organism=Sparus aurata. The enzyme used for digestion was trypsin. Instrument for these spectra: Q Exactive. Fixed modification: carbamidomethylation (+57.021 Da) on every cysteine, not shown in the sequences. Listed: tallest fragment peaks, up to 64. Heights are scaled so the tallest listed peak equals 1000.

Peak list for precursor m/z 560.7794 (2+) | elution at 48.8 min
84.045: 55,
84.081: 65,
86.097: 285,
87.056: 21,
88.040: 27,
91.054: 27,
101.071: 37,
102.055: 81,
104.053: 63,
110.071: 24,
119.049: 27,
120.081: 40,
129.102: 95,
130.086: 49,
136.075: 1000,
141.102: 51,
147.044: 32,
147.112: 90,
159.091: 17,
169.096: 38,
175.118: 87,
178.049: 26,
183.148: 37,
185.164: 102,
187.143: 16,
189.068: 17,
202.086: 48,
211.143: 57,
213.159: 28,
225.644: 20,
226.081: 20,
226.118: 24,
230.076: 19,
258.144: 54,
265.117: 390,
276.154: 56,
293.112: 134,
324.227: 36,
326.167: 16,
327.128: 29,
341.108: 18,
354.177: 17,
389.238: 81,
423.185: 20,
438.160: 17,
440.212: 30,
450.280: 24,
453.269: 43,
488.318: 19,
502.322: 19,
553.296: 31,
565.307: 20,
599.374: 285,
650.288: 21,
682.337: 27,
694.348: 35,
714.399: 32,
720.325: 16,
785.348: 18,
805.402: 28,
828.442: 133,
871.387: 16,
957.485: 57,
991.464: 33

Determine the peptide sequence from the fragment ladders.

The neutral mass of the precursor (m/z 560.7794, 2+) is 1119.544 Da.

y fragments, read from the C-terminus, starting with one water and one proton (19.018):
y1 147.112: +128.094 = K
y2 276.154: +129.042 = E
y3 389.238: +113.084 = L/I
y4 502.322: +113.084 = L/I
y5 599.374: +97.052 = P
y6 714.399: +115.025 = D
y7 828.442: +114.043 = N
y8 957.485: +129.043 = E
From: last y ion; to: whole peptide (MH+); difference: 163.07 = Y

Sequence matched: YENDPLLEK (theoretical mass 1119.545 Da). Note that the steps do not separate L from I.

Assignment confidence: almost certain
Annotation: 136.075 Imm-Y | 265.117 a(2) | 86.097 Imm-L/I | 599.374 y(5) | 293.112 b(2) | 828.442 y(7) | 129.102 y(1)-H2O | 147.112 y(1) | 102.055 Imm-E | 389.238 y(3) | 84.081 Imm-K-NH3 | 211.143 int. PL | 957.485 y(8) | 276.154 y(2) | 84.045 Imm-E-H2O | 258.144 y(2)-H2O | 130.086 y(1)-NH3 | 453.269 int. PLLE | 183.148 int. PL-CO | 324.227 int. PLL | 714.399 y(6) | 440.212 int. NDPL | 327.128 int. NDP | 88.040 Imm-D | 87.056 Imm-N | 502.322 y(4) | 230.076 int. ND | 326.167 int. DPL